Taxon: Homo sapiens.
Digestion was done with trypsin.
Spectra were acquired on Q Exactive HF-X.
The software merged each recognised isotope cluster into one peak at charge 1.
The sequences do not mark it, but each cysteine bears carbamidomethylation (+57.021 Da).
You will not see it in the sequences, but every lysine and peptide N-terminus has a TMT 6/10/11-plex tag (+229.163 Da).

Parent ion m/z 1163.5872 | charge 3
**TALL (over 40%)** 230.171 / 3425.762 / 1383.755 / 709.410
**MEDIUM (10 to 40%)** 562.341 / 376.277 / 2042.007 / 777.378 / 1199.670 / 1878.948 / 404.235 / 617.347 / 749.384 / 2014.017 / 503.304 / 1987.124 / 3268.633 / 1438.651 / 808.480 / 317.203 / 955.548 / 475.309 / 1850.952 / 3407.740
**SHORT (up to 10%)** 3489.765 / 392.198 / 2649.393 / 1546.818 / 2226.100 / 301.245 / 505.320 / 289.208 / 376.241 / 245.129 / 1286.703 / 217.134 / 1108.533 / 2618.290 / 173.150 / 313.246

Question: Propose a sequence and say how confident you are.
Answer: SSVNCPFSSQDM(ox)KYPSPFFVFGEK, confident

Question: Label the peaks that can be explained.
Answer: 230.171 (cleaved tag); 1383.755 (y10); 709.410 (y4); 562.341 (y3); 376.277 (y1); 2042.007 (b14-CH4SO); 777.378 (b5); 1199.670 (y8); 1878.948 (b13-CH4SO); 404.235 (b2); 617.347 (b4); 749.384 (a5); 503.304 (b3); 1987.124 (y13-CH4SO); 1438.651 (b11); 808.480 (y5); 317.203 (b1); 955.548 (y6); 475.309 (a3); 392.198 (internal PFF); 1546.818 (y11); 2226.100 (b16-CH4SO); 505.320 (y2); 289.208 (a1); 376.241 (a2); 245.129 (internal PF); 1286.703 (y9); 217.134 (internal PF-CO); 1108.533 (b8)

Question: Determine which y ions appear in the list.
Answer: y1, y2, y3, y4, y5, y6, y8, y9, y10 and y11.

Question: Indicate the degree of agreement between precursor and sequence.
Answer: Calculation gives m/z 1163.5873, hence an error of -0.1 ppm.

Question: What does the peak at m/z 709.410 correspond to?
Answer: The signal at m/z 709.410 is annotated y4: the last 4 residues (FGEK), charge 1+.

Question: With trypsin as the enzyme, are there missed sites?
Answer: 1, after K13.